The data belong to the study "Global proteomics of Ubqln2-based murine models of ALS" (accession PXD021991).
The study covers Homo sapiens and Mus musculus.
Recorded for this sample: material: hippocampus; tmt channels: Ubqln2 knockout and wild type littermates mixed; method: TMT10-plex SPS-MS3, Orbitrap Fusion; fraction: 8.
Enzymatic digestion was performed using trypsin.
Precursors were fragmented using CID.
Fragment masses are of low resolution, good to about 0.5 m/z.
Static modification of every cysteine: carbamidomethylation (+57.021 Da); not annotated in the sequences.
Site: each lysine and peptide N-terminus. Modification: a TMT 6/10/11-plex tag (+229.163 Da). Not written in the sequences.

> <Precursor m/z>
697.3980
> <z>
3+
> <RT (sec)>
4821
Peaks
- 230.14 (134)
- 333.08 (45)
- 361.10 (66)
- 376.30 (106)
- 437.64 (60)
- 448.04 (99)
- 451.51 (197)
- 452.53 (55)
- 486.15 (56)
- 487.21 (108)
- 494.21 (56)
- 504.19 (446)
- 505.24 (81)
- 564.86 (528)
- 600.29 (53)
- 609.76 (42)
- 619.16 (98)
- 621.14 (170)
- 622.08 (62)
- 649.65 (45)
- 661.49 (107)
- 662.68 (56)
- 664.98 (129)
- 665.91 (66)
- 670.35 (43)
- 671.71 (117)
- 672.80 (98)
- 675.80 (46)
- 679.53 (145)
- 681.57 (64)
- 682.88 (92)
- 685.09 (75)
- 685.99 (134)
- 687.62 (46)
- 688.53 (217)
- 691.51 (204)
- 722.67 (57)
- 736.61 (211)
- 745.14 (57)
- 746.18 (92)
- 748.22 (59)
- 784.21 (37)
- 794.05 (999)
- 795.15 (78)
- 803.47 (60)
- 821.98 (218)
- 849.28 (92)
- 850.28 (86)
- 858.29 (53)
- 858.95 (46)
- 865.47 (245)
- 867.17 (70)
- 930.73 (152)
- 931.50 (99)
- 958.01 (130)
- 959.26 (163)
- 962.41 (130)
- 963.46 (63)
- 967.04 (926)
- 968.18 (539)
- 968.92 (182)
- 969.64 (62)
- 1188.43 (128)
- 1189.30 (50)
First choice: MSPKPELTEDQK
Confidence: 0.99
Modifications: only the fixed ones | Formula: C83[13C]12H159N18[15N]3O28S | Precursor mass error: +1.1 ppm | Matched intensity: 47% | Protein: Centrin-2 (Cetn2, Q9R1K9) | Position in protein: 19-30 | Taxon: Mus musculus | Observed mass: 2089.172 Da | Order not fixed by the main ion series: P3-K4, P5-E6
Identified fragments: 376.30 y1; 504.19 y2; 619.16 y3; 748.22 y4; 849.28 y5; 962.41 y6; 1188.43 y8; 821.98 y10++; 865.47 y11++; 361.10 b1; 448.04 b2; 564.86 b6++; 621.14 b7++; 671.71 b8++; 736.61 b9++; 794.05 b10++; 486.15 y2-H2O; 487.21 y2-NH3; 333.08 a1; 691.51 prec-H2O+++; 505.24 y2 iso1; 963.46 y6 iso1; 1189.30 y8 iso1